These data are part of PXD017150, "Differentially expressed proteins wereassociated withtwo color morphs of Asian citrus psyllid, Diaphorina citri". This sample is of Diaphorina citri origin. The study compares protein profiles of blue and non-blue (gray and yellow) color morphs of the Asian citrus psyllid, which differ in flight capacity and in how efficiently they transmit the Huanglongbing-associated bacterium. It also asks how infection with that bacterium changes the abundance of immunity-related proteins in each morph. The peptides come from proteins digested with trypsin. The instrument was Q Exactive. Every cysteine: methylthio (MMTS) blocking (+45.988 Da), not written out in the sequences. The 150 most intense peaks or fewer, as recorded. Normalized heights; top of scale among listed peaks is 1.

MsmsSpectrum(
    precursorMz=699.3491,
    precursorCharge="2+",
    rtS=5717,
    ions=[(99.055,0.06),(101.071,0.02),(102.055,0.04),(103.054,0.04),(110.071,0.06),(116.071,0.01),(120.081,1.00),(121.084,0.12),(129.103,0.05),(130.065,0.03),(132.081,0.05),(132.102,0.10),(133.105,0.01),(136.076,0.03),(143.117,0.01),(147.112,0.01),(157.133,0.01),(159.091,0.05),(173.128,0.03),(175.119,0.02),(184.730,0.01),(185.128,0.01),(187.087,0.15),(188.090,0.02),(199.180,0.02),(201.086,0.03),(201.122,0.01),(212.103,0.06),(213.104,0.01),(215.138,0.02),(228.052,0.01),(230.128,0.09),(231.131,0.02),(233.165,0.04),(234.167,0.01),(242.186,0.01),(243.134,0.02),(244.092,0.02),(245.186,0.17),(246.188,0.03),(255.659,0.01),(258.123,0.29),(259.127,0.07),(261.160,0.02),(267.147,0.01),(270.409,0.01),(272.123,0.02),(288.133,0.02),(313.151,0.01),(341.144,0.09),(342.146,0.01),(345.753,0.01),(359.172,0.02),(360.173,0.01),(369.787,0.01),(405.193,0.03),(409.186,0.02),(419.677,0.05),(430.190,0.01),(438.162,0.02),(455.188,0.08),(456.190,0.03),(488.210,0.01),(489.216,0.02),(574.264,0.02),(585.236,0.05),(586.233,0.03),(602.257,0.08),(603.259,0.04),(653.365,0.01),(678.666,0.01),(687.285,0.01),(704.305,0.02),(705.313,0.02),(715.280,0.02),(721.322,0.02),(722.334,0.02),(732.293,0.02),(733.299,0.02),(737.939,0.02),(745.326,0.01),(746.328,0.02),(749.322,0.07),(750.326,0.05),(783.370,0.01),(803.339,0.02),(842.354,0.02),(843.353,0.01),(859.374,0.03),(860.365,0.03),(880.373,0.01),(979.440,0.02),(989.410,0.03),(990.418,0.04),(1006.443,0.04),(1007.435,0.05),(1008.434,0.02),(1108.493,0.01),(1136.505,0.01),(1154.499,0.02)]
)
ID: AWFPNENFFII
ID confidence: 99%
Mods: none
Formula: C71H92N14O16
Calculated monoisotopic mass: 1396.6816 Da
Error: +1.5 ppm
Bond coverage: 7 of 10
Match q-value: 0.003
Protein's organism: Diaphorina citri
Measured neutral mass: 1396.684 Da
Specificity: one end was not made by the enzyme
Peak labels: 102.055 imm. E | 120.081 imm. F | 121.084 imm. F isotope | 132.102 y1 | 133.105 y1 isotope | 159.091 imm. W | 212.103 int PN | 213.104 int PN isotope | 230.128 a2 | 231.131 a2 isotope | 233.165 int FI-CO | 234.167 int FI-CO isotope | 244.092 int NE | 245.186 y2 | 246.188 y2 isotope | 258.123 b2 | 259.127 b2 isotope | 261.160 int FI | 341.144 int PNE | 342.146 int PNE isotope | 359.172 int FPN | 405.193 b3 | 409.186 int NFF | 455.188 int PNEN | 456.190 int PNEN isotope | 602.257 int PNENF | 603.259 int PNENF isotope | 653.365 y5 | 745.326 b6 | 749.322 int PNENFF | 750.326 int PNENFF isotope | 859.374 b7 | 989.410 b8-NH3 | 990.418 b8-NH3 isotope | 1006.443 b8